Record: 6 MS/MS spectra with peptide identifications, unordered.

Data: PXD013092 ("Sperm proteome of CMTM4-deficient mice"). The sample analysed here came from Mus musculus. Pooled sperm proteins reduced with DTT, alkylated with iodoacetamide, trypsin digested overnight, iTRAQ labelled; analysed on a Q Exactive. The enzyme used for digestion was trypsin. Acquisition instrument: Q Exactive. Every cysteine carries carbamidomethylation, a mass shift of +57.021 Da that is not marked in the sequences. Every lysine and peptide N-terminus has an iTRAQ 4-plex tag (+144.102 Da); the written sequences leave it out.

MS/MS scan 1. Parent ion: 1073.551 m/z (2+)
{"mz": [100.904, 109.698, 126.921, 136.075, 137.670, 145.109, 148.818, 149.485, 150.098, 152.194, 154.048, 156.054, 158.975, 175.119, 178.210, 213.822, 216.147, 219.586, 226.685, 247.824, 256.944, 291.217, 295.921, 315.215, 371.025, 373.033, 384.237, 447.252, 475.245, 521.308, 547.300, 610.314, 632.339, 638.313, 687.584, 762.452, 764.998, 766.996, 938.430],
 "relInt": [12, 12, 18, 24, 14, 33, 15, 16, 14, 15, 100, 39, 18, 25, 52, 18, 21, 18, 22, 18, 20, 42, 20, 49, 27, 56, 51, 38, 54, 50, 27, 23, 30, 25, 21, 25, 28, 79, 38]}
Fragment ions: {"291.22": "y(1)", "521.31": "y(3)", "762.45": "y(5)", "216.15": "b(1)", "315.22": "b(2)", "475.25": "b(3)", "638.31": "b(4)", "938.43": "b(6)", "632.34": "y(4)-NH3", "447.25": "a(3)", "610.31": "a(4)", "136.08": "imm(Y)", "145.11": "tag ion"}
Possible peptides:
* AVCYWNFAEVIQTEK, 99%

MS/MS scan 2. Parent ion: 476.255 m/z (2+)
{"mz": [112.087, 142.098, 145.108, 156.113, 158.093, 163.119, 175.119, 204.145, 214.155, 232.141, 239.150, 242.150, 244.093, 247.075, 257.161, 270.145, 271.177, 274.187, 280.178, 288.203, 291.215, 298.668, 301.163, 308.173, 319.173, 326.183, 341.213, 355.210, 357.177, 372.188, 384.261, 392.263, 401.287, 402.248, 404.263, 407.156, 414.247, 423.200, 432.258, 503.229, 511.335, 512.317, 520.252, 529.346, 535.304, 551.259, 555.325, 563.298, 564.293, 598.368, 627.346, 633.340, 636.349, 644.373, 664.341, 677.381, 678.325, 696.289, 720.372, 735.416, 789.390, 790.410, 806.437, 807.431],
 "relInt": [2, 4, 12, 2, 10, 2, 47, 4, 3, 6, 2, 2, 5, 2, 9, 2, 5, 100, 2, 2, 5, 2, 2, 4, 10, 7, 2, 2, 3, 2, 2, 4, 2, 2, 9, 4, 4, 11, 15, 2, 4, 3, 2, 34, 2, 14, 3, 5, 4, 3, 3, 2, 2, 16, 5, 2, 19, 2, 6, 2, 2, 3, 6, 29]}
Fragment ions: {"175.12": "y(1)", "274.19": "y(2)", "520.25": "y(4)", "633.34": "y(5)", "720.37": "y(6)", "232.14": "b(1)", "319.17": "b(2)", "432.26": "b(3)", "563.30": "b(4)", "678.33": "b(5)", "158.09": "y(1)-NH3", "257.16": "y(2)-NH3", "372.19": "y(3)-NH3", "503.23": "y(4)-NH3", "301.16": "b(2)-H2O", "414.25": "b(3)-H2O", "204.15": "a(1)", "404.26": "a(3)", "535.30": "a(4)", "247.08": "int(MD)", "112.09": "imm(R-NH3)", "145.11": "tag ion"}
Possible peptides:
* SSIMDVR, 99%

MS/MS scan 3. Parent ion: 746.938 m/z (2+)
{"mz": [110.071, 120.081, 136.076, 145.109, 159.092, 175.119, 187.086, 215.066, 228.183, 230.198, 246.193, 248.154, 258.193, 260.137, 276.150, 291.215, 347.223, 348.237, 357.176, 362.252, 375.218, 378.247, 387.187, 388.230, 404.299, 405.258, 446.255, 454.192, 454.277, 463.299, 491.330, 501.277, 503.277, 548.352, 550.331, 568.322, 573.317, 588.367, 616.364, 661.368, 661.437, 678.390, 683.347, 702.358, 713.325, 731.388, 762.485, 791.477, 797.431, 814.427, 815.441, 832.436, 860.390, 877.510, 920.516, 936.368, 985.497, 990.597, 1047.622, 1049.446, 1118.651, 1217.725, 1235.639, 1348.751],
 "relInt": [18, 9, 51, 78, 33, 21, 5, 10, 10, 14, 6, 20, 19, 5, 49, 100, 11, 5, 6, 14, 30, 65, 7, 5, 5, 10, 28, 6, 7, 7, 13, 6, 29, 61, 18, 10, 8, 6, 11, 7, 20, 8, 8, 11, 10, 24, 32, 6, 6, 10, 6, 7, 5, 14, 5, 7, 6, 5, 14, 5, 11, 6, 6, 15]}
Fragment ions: {"291.22": "y(1)", "378.25": "y(2)", "491.33": "y(3)", "548.35": "y(4)", "661.44": "y(5)", "762.49": "y(6)", "877.51": "y(7)", "990.60": "y(8)", "1047.62": "y(9)", "1118.65": "y(10)", "1217.73": "y(11)", "276.15": "b(1)", "375.22": "b(2)", "446.26": "b(3)", "503.28": "b(4)", "616.36": "b(5)", "731.39": "b(6)", "832.44": "b(7)", "814.43": "b(7)-H2O", "248.15": "a(1)", "347.22": "a(2)", "588.37": "a(5)", "357.18": "int(AGLD)", "387.19": "int(GLDT)", "145.11": "tag ion"}
Possible peptides:
* MVAGLDTIGLSK, 99%

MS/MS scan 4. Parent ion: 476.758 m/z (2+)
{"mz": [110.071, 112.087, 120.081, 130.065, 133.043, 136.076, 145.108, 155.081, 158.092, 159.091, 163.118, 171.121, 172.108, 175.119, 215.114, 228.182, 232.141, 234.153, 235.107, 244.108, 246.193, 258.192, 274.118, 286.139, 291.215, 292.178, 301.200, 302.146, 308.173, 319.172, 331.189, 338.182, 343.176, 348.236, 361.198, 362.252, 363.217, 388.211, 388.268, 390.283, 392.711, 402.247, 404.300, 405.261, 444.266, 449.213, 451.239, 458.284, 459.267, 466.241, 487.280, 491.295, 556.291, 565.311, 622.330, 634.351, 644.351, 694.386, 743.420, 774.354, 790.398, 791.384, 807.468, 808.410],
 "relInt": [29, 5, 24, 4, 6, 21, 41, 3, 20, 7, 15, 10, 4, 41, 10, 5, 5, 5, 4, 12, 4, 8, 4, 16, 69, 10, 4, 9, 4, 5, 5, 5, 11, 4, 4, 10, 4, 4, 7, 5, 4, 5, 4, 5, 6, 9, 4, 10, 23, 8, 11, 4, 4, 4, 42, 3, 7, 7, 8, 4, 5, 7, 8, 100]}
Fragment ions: {"175.12": "y(1)", "232.14": "y(2)", "319.17": "y(3)", "466.24": "y(4)", "565.31": "y(5)", "622.33": "y(6)", "331.19": "b(1)", "388.21": "b(2)", "487.28": "b(3)", "634.35": "b(4)", "158.09": "y(1)-NH3", "215.11": "y(2)-NH3", "302.15": "y(3)-NH3", "449.21": "y(4)-NH3", "112.09": "imm(R-NH3)", "120.08": "imm(F)", "159.09": "imm(W)", "145.11": "tag ion"}
Possible peptides:
* WGVFSGR, 99%

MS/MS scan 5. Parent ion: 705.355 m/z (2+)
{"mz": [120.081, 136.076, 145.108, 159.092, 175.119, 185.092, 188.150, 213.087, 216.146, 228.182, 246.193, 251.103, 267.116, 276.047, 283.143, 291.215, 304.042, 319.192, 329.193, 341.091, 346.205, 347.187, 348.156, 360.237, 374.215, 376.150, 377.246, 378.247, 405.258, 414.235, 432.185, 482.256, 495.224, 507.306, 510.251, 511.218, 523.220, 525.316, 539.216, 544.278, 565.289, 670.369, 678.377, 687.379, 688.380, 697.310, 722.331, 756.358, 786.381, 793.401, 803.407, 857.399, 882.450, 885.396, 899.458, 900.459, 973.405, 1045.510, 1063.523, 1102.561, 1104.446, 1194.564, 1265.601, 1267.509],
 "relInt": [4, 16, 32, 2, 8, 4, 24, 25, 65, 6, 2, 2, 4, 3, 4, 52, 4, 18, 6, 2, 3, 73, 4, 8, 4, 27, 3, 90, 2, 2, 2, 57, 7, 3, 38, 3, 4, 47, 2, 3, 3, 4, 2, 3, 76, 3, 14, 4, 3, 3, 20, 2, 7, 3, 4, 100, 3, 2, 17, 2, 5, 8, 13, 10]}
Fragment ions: {"291.22": "y(1)", "378.25": "y(2)", "525.32": "y(3)", "688.38": "y(4)", "803.41": "y(5)", "900.46": "y(6)", "1063.52": "y(7)", "1194.56": "y(8)", "216.15": "b(1)", "347.19": "b(2)", "510.25": "b(3)", "722.33": "b(5)", "885.40": "b(6)", "360.24": "y(2)-H2O", "507.31": "y(3)-H2O", "670.37": "y(4)-H2O", "786.38": "y(5)-NH3", "882.45": "y(6)-H2O", "1045.51": "y(7)-H2O", "188.15": "a(1)", "319.19": "a(2)", "482.26": "a(3)", "857.40": "a(6)", "185.09": "int(PD-CO)", "213.09": "int(PD)", "376.15": "int(YPD)", "523.22": "int(PDYF)", "539.22": "int(YPDY)", "120.08": "imm(F)", "136.08": "imm(Y)", "145.11": "tag ion"}
Possible peptides:
* AMYPDYFSK, 99%

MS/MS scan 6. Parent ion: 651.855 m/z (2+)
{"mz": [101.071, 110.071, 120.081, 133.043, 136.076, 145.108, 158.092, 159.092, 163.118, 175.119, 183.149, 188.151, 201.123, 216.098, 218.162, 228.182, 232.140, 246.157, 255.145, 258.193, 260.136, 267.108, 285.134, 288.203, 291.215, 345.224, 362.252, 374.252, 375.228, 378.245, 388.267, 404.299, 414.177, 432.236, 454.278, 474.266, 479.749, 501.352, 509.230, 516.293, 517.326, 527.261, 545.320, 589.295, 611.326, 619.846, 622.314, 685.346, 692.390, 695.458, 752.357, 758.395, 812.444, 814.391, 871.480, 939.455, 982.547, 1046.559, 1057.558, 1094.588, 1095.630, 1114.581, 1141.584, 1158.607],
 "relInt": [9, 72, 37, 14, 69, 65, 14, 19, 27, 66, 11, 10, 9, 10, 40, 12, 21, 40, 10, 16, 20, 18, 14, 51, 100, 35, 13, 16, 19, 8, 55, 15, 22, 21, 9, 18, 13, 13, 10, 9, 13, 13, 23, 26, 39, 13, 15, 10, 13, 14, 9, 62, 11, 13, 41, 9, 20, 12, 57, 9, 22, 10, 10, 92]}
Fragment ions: {"175.12": "y(1)", "232.14": "y(2)", "345.22": "y(3)", "474.27": "y(4)", "611.33": "y(5)", "758.40": "y(6)", "871.48": "y(7)", "1057.56": "y(8)", "246.16": "b(1)", "432.24": "b(2)", "545.32": "b(3)", "692.39": "b(4)", "479.75": "b(6)++", "158.09": "y(1)-NH3", "218.16": "a(1)", "517.33": "a(3)", "267.11": "int(HE)", "285.13": "int(FH)", "414.18": "int(FHE)", "527.26": "int(LFHE)", "110.07": "imm(H)", "120.08": "imm(F)", "159.09": "imm(W)", "145.11": "tag ion"}
Possible peptides:
* TWLFHEIGR, 99%